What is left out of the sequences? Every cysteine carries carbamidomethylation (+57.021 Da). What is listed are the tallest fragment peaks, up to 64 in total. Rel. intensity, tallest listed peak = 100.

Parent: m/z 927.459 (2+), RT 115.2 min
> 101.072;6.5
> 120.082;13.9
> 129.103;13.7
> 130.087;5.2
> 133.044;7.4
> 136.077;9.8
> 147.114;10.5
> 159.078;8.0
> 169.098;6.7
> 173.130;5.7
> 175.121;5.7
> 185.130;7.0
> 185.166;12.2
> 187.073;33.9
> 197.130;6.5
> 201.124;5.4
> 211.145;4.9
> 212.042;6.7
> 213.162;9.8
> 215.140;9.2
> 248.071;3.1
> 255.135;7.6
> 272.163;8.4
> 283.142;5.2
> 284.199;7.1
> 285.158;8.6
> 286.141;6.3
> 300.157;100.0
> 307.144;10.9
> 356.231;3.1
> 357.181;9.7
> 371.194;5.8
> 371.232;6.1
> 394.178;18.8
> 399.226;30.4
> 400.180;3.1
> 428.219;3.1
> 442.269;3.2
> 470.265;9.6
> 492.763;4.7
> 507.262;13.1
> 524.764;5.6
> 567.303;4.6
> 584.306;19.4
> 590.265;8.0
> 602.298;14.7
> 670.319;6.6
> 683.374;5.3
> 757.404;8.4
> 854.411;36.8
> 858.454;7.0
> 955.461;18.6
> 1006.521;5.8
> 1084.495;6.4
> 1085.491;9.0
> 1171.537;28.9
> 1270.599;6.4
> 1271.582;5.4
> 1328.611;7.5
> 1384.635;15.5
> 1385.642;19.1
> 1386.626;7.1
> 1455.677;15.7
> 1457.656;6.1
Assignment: DALVAGGVSQ(deam)TPSYLSCK (secure, 99%)
PTMs: deamidation on Q10; Chemical formula: C79H128N20O29S; Monoisotopic mass: 1852.8877 Da; Organism: Homo sapiens; Neutral mass: 1852.903 Da; Order not fixed by the main ion series: D1-A2, P12-S13
Matched peaks: 147.114 -> y1; 307.144 -> y2; 394.178 -> y3; 507.262 -> y4; 670.319 -> y5; 854.411 -> y7; 955.461 -> y8; 1084.495 -> y9; 1171.537 -> y10; 1270.599 -> y11; 1384.635 -> y13; 1455.677 -> y14; 187.073 -> b2; 300.157 -> b3; 399.226 -> b4; 470.265 -> b5; 584.306 -> b7; 683.374 -> b8; 129.103 -> y1-H2O; 130.087 -> y1-NH3; 159.078 -> a2; 272.163 -> a3; 371.232 -> a4; 442.269 -> a5; 173.130 -> internal LS-CO; 185.130 -> internal AL; 185.166 -> internal LV-CO; 201.124 -> internal LS; 213.162 -> internal LV; 248.071 -> internal SC; 284.199 -> internal ALV; 285.158 -> internal VAGG; 286.141 -> internal TPS; 133.044 -> C(cam) immonium; 136.077 -> Y immonium; 1385.642 -> y13 iso1

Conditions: The sample is from Homo sapiens. Recorded for this sample: method: Q Exactive, LC-MS/MS. Fragmented using HCD.